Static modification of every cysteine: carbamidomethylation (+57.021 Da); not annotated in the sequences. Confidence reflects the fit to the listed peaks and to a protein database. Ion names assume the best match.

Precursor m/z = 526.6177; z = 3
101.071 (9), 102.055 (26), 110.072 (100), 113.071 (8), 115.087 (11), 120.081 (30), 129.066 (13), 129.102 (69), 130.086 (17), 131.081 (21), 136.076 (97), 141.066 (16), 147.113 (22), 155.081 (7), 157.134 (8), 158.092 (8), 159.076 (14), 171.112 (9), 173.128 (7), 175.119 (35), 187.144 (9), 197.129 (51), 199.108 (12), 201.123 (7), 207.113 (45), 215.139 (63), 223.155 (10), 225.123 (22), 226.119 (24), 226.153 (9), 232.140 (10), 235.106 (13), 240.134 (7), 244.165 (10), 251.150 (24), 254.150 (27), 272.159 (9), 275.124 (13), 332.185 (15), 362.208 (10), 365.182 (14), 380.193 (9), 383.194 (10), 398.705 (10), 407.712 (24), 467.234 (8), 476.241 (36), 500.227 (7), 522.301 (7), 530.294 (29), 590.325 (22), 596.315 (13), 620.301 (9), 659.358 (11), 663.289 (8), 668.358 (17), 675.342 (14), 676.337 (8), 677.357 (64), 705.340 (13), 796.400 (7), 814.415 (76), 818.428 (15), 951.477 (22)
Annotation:
102.055  a1
110.072  immonium H
131.081  internal GT-CO
141.066  internal GT-H2O
158.092  y1-NH3
159.076  internal GT
171.112  internal LG
175.119  y1
215.139  a2
223.155  internal LH-CO
225.123  b2-H2O
251.150  internal LH
272.159  a3
275.124  internal HH
383.194  b4-H2O
398.705  y7-H2O++
407.712  y7++
467.234  y8-H2O++
476.241  y8++
590.325  y5
668.358  y12++
677.357  y6
796.400  y7-H2O
814.415  y7
951.477  y8
Matches:
#1 ELGTLLHHSSNITR, probability 90%
Chemical formula: C67H112N22O22 | Calculated mass: 1576.8322 Da | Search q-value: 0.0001 | Protein: 60S ribosome biogenesis protein Mak11 (NCU07864, Q7SBU5) | Location: 193-206 | Species: Neurospora crassa | Precursor neutral mass: 1576.831 Da | Order taken from the database: E1-L2, G3-L6, S10-T13

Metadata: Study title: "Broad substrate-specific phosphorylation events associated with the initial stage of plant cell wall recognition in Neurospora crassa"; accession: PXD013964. Sampled organism(s): Neurospora crassa. Conditions of this sample: strain: FGSC 2489; genotype: wild type; medium: Vogel's salts, pre-grown on 2% sucrose; treatment: glucomannodextrins; dose: 2 mM; time: 2 minute. Peptides were generated by digestion with trypsin. Spectrometer: Q Exactive.